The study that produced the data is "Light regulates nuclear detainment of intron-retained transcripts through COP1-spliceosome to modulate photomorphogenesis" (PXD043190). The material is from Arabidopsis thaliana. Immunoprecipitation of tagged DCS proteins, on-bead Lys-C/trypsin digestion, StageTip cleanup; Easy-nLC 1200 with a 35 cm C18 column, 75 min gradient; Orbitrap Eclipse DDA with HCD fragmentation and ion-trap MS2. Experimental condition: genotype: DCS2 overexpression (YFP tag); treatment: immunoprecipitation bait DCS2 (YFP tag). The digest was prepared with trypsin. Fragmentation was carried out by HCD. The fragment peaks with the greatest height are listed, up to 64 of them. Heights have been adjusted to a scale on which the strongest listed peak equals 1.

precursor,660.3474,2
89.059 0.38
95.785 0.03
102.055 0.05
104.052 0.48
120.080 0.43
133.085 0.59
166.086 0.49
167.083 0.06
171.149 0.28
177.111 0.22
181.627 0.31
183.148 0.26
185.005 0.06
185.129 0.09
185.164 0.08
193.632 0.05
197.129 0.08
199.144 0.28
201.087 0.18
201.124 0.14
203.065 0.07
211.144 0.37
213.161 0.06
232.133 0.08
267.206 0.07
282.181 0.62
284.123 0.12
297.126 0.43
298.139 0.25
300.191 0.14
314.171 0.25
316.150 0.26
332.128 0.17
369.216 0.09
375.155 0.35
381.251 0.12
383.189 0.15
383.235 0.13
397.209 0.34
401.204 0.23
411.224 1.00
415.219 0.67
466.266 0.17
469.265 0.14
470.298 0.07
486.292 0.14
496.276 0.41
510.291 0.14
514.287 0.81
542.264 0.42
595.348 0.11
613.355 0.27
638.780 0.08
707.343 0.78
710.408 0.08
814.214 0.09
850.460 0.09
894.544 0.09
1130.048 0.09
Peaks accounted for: y1 = 166.086, y2 = 297.126, y6 = 707.343, b2 = 199.144, b3 = 314.171, b4 = 401.204, b5 = 514.287, b6 = 613.355, b7 = 710.408, b4-H2O = 383.189, b5-H2O = 496.276, b6-H2O = 595.348, a2 = 171.149, a5 = 486.292, int PLA = 282.181, int DSL-H2O = 298.139, int SLV = 300.191, int DSL = 316.150, int AEM = 332.128, int VPLA = 381.251, int PLAE = 411.224, int VDSL = 415.219, int PLAEM = 542.264, E immonium = 102.055, M immonium = 104.052, F immonium = 120.080
Possible identities:
#1 VVDSLVPLAEMF (prob. 0.99)
Modifications: none; Monoisotopic mass: 1318.6843 Da; Error: -3.1 ppm; Matched intensity: 64%; Cleavages seen: 8 of 11; Neutral mass: 1318.680 Da; Cleavage: one end was not made by the enzyme; Residues the ladder does not order: L8-E10